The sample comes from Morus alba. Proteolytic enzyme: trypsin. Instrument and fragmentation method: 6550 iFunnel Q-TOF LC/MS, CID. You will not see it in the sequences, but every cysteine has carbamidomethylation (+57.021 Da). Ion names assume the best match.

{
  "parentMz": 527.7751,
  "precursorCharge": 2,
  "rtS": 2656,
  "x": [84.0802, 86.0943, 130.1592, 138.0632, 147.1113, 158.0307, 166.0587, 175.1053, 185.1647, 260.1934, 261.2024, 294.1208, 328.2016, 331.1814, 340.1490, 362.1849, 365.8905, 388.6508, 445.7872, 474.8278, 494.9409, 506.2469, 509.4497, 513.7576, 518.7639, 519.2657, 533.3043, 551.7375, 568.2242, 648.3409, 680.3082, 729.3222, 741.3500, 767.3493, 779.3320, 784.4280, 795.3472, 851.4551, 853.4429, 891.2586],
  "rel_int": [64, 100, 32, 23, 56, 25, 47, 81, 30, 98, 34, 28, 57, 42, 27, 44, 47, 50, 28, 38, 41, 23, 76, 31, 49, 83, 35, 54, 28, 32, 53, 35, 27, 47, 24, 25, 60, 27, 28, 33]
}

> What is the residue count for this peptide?
8 residues in total.

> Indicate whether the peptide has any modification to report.
Yes, the peptide carries formylation on the N-terminus.

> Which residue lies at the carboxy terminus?
K (lysine).

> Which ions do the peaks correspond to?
[(147.1113, "y1 +K"), (260.1934, "y2 +L"), (166.0587, "b1 +(+27.99)-H"), (294.1208, "b2 +Q"), (680.3082, "b5 +CII"), (795.3472, "b6 +D"), (138.0632, "a1"), (518.7639, "precursor-H2O^2"), (84.0802, "Imm-K-NH3"), (86.0943, "Imm-L/I")]

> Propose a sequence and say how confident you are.
(+27.99)-HQCIIDLK (fairly high, 90%)

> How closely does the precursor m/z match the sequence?
theoretical_mz=527.7711; error=+7.5 ppm.

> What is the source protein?
DNA damage-inducible protein 1 (L484_023749, W9RCT4, Morus notabilis), residues 356 to 363.

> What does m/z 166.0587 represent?
That's b1 at m/z 166.0587, in other words the first residue (H), charge 1+.

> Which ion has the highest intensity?
The peak at m/z 86.0943 is assigned to Imm-L/I, which represents the immonium ion of leucine or isoleucine.